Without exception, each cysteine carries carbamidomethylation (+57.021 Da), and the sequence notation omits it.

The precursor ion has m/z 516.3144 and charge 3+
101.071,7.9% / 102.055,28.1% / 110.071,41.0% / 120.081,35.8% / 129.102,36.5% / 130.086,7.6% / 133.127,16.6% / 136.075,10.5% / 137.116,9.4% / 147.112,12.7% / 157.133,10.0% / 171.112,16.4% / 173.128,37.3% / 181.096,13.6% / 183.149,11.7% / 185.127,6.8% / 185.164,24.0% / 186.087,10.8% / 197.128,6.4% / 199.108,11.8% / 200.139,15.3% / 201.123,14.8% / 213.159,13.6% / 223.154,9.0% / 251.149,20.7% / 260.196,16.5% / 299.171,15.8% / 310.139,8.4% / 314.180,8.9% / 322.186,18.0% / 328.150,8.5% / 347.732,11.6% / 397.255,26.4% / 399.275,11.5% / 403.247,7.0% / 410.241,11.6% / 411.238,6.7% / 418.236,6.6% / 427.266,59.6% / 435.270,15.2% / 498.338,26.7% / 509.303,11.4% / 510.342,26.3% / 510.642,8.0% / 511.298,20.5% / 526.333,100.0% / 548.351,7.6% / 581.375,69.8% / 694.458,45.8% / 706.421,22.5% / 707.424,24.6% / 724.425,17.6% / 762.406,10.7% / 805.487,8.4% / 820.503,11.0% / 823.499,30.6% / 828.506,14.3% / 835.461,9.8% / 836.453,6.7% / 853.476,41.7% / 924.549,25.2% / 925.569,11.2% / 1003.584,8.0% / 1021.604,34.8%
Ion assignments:
y1 +K: 147.112
y2 +L: 260.196
y3 +H: 397.255
y4 +L: 510.342
y5 +A: 581.375
y6 +L: 694.458
y6^2: 347.732
y7 +E: 823.499
y8 +T: 924.549
y9 +P: 1021.604
y9^2: 511.298
b3 +KGQ: 314.180
b4 +I: 427.266
b5 +V: 526.333
b7 +PT: 724.425
b8 +E: 853.476
y1-H2O: 129.102
y1-NH3: 130.086
y7-H2O: 805.487
y7-H2O^2: 403.247
y9-H2O: 1003.584
b4-NH3: 410.241
b5-NH3: 509.303
b7-H2O: 706.421
b8-H2O: 835.461
b8-NH3: 836.453
b8-H2O^2: 418.236
a5: 498.338
prec-NH3^3: 510.642
int(LA-CO): 157.133
int(PT-CO): 171.112
int(PT-H2O): 181.096
int(LA): 185.127
int(IV-CO): 185.164
int(GQ): 186.087
int(VP): 197.128
int(PT): 199.108
int(IV): 213.159
int(LH-CO): 223.154
int(LH): 251.149
int(GQI): 299.171
int(PTE-H2O): 310.139
int(ALH): 322.186
int(PTE): 328.150
int(LALH): 435.270
Q immonium: 101.071
E immonium: 102.055
H immonium: 110.071
Best match: KGQIVPTELALHLK, 0.99
Modifications: none | Monoisotopic mass: 1545.9243 Da | Error: -1.9 ppm | Share of listed intensity explained: 80% | Source protein: BLOC-2 complex member HPS3 (HPS3, Q969F9) | Location: 721-734 | Protein's organism: Homo sapiens | Precursor neutral mass: 1545.921 Da | Order taken from the database: K1-Q3

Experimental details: Sample source (organism): Homo sapiens. Sample conditions: extract: whole proteome; method: triplex SILAC (light/medium/heavy), basic reversed-phase fractionation, Q Exactive; silac mix: light lenalidomide 1 uM, medium lenalidomide 10 uM, heavy DMSO; fraction: 14. The proteins underwent trypsin digestion. The spectra were recorded with HCD fragmentation.